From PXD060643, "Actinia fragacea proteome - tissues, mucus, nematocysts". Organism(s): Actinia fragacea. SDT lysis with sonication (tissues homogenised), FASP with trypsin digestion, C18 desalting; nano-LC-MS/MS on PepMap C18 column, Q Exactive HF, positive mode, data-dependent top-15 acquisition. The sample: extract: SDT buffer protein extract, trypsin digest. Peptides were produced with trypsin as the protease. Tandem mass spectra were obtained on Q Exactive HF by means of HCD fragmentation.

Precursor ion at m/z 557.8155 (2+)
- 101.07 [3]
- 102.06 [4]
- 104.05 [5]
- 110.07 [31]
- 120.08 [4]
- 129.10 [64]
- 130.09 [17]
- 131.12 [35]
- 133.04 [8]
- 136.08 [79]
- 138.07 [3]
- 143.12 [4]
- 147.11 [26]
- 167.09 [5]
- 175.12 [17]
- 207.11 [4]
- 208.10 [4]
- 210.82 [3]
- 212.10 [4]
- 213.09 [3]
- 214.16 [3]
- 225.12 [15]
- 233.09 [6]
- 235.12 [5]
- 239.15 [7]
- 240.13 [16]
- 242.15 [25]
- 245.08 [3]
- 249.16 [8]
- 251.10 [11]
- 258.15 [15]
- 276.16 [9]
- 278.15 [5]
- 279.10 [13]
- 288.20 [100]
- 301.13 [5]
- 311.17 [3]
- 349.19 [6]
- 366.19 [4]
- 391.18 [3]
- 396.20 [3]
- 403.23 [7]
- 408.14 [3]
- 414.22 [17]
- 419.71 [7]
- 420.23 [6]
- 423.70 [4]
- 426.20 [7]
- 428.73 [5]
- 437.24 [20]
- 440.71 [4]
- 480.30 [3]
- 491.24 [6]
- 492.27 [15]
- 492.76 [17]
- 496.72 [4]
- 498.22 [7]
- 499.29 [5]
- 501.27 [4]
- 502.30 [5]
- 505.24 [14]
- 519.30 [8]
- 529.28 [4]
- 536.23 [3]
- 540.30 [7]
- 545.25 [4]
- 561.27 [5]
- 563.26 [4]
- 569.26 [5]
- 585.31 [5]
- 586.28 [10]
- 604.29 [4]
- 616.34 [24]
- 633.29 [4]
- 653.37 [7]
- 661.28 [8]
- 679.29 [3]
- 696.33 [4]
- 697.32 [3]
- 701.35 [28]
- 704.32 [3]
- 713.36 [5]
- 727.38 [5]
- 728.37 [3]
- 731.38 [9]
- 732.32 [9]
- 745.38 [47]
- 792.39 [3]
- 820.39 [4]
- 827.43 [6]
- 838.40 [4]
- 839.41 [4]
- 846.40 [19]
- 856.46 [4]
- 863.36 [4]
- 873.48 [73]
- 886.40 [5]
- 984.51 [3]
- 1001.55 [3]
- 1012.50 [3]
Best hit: LQKENVDLR, probability 0.99
Modifications: none
Monoisotopic mass: 1113.6142 Da
Matched intensity: 39%
Cleavages seen: 8 of 8
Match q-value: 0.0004
From protein: Major antigen-like (LOC116302485, A0A6P8ILG1)
Order not fixed by the main ion series: none
Fragment annotation:
- 101.07: Imm-Q
- 102.06: Imm-E
- 175.12: y1
- 214.16: a2
- 225.12: b2-NH3
- 242.15: b2
- 288.20: y2
- 403.23: y3
- 414.22: b7 2+
- 428.73: y7-NH3 2+
- 437.24: y7 2+
- 492.27: y8-H2O 2+
- 492.76: y8-NH3 2+
- 499.29: b4
- 501.27: y8 2+
- 502.30: y4
- 616.34: y5
- 727.38: y6-H2O
- 745.38: y6
- 827.43: b7
- 856.46: y7-NH3
- 873.48: y7
- 984.51: y8-NH3
- 1001.55: y8